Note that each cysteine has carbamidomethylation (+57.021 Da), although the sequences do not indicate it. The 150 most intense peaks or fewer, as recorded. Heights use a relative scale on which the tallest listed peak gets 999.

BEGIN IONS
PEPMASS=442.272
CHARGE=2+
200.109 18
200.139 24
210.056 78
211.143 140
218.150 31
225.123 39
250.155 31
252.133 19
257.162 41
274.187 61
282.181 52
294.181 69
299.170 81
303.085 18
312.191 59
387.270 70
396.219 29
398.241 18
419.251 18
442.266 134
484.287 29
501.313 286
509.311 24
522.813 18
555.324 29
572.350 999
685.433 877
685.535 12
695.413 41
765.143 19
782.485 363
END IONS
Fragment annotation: 274.19 -> y2+ +VR, 387.27 -> y3+ +I, 501.31 -> y4+ +N, 572.35 -> y5+ +A, 685.43 -> y6+ +L, 782.49 -> y7+ +P, 312.19 -> b3+ +TPL, 257.16 -> y2-NH3+, 484.29 -> y4-NH3+, 555.32 -> y5-NH3+, 294.18 -> b3-H2O+, 211.14 -> int PL, 282.18 -> int PLA, 299.17 -> int LAN, 398.24 -> int ANIV
Likeliest peptide: TPLANIVR [moderate, 65%]; TPLANLVR [very low, 35%]

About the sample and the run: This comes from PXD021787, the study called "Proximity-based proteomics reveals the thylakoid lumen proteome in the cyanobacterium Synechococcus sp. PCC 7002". Species listed for the study: Synechococcus sp. and Picosynechococcus sp. PCC 7002. Cleaved with trypsin. Mass spectrometer used: Q Exactive HF-X. Fragments with a clear isotope pattern were recalculated as singly charged ions.